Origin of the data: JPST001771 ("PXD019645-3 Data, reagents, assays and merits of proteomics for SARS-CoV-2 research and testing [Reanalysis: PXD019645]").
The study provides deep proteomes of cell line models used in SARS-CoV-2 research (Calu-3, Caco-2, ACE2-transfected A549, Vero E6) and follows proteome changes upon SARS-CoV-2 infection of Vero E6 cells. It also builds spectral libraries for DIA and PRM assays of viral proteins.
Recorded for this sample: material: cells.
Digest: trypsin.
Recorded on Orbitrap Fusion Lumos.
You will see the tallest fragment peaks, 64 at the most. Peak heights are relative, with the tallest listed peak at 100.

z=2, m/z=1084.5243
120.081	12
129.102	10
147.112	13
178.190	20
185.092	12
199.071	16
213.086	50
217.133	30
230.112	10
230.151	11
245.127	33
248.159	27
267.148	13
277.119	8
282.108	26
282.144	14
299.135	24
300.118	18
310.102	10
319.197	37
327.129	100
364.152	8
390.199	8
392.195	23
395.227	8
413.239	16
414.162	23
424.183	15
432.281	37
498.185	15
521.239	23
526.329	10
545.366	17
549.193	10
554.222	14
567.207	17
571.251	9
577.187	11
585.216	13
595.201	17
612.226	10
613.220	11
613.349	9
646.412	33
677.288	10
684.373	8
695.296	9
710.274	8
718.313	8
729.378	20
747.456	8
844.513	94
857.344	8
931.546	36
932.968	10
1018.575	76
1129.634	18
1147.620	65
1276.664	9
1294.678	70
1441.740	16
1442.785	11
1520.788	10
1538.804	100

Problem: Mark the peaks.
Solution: 147.112 y1 +K, 248.159 y2 +T, 319.197 y3 +A, 432.281 y4 +L, 545.366 y5 +L, 646.412 y6 +T, 747.456 y7 +T, 844.513 y8 +P, 931.546 y9 +S, 1018.575 y10 +S, 1147.620 y11 +E, 1294.678 y12 +F, 1441.740 y13 +F, 1538.804 y14 +P, 932.968 y17++ +PDN, 129.102 y1-H2O, 230.151 y2-H2O, 1276.664 y12-H2O, 1520.788 y14-H2O, 199.071 b2-H2O, 498.185 b5-H2O, 612.226 b6-H2O, 185.092 int(SP), 213.086 int(PD), 217.133 int(PF-CO), 245.127 int(PF), 277.119 int(FE), 282.108 int(SPD-H2O), 300.118 int(SPD), 327.129 int(PDN), 364.152 int(FES), 392.195 int(PFF), 413.239 int(PTTL), 414.162 int(SPDN), 424.183 int(FFE), 521.239 int(PFFE), 571.251 int(PDNPF), 718.313 int(PDNPFF), 120.081 Imm-F

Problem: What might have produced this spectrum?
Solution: ESSPDNPFFESSPTTLLATK (99%)

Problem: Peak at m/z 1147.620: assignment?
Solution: Peak at m/z 1147.620, assigned y11: the last 11 residues (ESSPTTLLATK), charge 1+.

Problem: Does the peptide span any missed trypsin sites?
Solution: Zero.